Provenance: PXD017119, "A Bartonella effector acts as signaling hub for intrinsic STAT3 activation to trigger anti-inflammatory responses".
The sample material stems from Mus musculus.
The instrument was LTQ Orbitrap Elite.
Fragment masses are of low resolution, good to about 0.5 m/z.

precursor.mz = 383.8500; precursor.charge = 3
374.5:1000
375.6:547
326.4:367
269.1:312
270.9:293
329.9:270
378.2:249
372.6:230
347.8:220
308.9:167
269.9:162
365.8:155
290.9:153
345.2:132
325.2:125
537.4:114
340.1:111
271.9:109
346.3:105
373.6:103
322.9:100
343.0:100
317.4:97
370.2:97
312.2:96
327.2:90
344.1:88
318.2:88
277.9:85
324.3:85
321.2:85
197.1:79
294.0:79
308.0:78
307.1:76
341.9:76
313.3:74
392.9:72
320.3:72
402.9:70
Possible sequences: no reliable match
Neutral mass: 1148.528 Da